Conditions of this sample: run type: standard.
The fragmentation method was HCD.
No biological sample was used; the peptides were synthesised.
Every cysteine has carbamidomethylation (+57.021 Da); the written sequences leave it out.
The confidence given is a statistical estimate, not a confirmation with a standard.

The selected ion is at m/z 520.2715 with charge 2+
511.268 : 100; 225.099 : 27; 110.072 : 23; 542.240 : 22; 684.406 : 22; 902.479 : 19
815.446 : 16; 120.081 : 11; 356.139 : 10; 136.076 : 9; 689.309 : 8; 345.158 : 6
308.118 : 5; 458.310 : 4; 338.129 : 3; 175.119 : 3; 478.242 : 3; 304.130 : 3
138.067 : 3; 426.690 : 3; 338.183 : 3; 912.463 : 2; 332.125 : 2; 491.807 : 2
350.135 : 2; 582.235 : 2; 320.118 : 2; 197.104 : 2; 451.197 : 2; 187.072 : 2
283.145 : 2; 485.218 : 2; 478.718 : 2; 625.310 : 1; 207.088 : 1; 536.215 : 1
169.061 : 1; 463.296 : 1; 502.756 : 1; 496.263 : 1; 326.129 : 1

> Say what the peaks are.
imm H 110.072, y1 175.119, a2 197.104, b2-18 207.088, b2 225.099, b3-18 338.129, b3 356.139, y4 458.310, precursor-18^2 511.268, b5 582.235, y6 684.406, y7 815.446, y8 902.479

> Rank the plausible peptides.
HSMPELGLR 99%

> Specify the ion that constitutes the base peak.
You are looking at precursor-18^2 at m/z 511.268, which corresponds to the whole peptide after loss of water.

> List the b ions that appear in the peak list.
b2, b3 and b5.